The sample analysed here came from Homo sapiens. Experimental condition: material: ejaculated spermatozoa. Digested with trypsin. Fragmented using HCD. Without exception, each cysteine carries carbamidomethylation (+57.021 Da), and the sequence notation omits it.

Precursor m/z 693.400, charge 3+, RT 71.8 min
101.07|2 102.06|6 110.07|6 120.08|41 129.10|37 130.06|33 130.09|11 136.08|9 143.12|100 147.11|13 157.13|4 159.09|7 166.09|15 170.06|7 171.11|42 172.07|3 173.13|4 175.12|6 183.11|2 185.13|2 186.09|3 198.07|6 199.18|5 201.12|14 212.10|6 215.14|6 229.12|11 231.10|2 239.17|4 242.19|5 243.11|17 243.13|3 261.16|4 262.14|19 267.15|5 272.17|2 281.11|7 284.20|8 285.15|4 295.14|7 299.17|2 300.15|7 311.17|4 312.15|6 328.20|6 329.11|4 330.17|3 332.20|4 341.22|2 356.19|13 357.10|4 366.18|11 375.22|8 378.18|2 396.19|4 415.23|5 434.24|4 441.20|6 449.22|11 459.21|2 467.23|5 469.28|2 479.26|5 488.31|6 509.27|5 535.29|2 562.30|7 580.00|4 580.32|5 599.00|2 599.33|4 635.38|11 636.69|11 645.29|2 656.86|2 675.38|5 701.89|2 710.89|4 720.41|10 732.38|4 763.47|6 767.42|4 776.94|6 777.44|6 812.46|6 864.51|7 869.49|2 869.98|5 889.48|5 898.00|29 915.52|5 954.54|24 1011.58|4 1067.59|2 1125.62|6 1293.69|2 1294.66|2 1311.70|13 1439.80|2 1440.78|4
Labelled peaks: 147.11 [y1 +K], 262.14 [y2 +D], 375.22 [y3 +I], 488.31 [y4 +L], 635.38 [y5 +F], 763.47 [y6 +K], 864.51 [y7 +T], 1011.58 [y8 +F], 1125.62 [y9 +N], 1311.70 [y10 +W], 1439.80 [y11 +K], 720.41 [y11++], 776.94 [y12++ +I], 812.46 [y13++ +A], 869.49 [y14++ +N], 898.00 [y15++ +G], 599.00 [y15+++], 954.54 [y16++ +L], 636.69 [y16+++], 171.11 [b2 +GI], 284.20 [b3 +L], 341.22 [b4 +G], 1067.59 [b10], 129.10 [y1-H2O], 130.09 [y1-NH3], 1293.69 [y10-H2O], 1294.66 [y10-NH3], 889.48 [y15-NH3++], 509.27 [b6-NH3], 143.12 [a2], 157.13 [internal-AI-CO], 172.07 [internal-GN], 185.13 [internal-AI], 186.09 [internal-NA], 201.12 [internal-ID-CO], 229.12 [internal-ID], 242.19 [internal-IK], 243.11 [internal-GNA], 261.16 [internal-FL], 285.15 [internal-LGN], 299.17 [internal-NAI], 356.19 [internal-LGNA], 120.08 [F immonium], 159.09 [W immonium], 599.33 [y15+++ M+1], 777.44 [y12++ M+1]
Proposed sequence: GILGNAIKWNFTKFLIDK
Conf.: very high, 99%
PTMs: none
Matched intensity: 65%
Precursor neutral mass: 2077.178 Da